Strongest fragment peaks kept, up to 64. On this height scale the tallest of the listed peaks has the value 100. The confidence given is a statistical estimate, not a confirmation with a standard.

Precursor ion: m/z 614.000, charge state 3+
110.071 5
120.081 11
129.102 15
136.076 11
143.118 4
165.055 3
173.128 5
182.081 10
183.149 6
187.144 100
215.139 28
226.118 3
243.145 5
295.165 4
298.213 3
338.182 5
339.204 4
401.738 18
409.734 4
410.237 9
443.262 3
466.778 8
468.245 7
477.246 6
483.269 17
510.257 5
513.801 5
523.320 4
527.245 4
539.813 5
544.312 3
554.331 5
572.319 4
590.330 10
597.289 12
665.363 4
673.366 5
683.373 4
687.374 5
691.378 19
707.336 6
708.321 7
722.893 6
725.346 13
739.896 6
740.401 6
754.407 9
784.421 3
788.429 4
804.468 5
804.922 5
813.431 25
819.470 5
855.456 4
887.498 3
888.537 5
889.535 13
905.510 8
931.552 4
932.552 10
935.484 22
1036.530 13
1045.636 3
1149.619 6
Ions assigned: y1 = 182.081, y4 = 510.257, y5 = 597.289, y6 = 725.346, y8 = 935.484, y8(2+) = 468.245, y9 = 1036.530, y10 = 1149.619, y13(2+) = 739.896, y14(2+) = 813.431, b2 = 215.139, b6 = 691.378, b7 = 804.468, b8 = 905.510, y6-H2O = 707.336, y6-NH3 = 708.321, y12-H2O(2+) = 687.374, y14-NH3(2+) = 804.922, b6-H2O = 673.366, b8-H2O = 887.498, a2 = 187.144, internal NK = 243.145, internal PIQ = 339.204, internal SNKI = 443.262, internal FSNK = 477.246, internal PIQSK = 554.331, internal PIQSKE = 683.373, imm(F) = 120.081, imm(Y) = 136.076, y13(2+)+i = 740.401
Top hit: TLFSNKITPIQSKEAY - 0.99
Mods: none
Formula: C84H134N20O26
Share of listed intensity explained: 63%
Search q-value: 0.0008
Protein match: Adenylate kinase 4, mitochondrial (AK4, P27144)
Organism: Homo sapiens
Measured neutral mass: 1838.978 Da

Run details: Source organism: Homo sapiens. Sample details: extract: HLA-I bound peptides (immunoprecipitation). Keep in mind that nobody digested this sample with a protease before measuring it. Fragment spectra were generated by HCD and measured on Orbitrap Fusion Lumos.